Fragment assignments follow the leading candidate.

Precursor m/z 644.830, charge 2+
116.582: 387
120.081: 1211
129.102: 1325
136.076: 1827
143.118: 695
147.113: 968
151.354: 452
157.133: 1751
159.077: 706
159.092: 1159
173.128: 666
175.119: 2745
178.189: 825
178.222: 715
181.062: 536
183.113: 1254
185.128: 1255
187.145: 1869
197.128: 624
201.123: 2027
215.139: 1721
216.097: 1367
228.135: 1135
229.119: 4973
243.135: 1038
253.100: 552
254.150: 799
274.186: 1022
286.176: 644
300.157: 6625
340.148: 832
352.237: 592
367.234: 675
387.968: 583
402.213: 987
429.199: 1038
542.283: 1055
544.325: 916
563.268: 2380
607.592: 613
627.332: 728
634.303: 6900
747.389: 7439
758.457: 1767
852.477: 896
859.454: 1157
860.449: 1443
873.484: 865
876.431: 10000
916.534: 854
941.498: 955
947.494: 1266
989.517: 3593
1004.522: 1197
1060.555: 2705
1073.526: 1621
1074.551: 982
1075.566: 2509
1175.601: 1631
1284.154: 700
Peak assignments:
157.133,AL-CO internal
175.119,y_1
185.128,AL internal
201.123,a_2
215.139,LE-CO internal
229.119,b_2
243.135,LE internal
274.186,y_2
300.157,b_3
429.199,DALE internal
542.283,b_5
563.268,y_4
634.303,y_5
747.389,y_6
876.431,y_7
989.517,y_8
1060.555,y_9
1175.601,y_10
Rank 1: LDALEIAC(+57.02)EVR - 0.99
Formula: C54H93N15O19S
Share of listed intensity explained: 59%
Bonds covered: 9 of 10
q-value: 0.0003
From protein: Coiled-coil and C2 domain-containing protein 1A (CC2D1A, Q6P1N0)
Location: 758-768
Measured neutral mass: 1287.645 Da

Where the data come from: organism=Homo sapiens. Sample details: material: retinal pigment epithelium, organelle-enriched fraction; clinical group: early AMD (Minnesota Grading System stage 2). Protein cleavage by trypsin. Run on Orbitrap Fusion Lumos.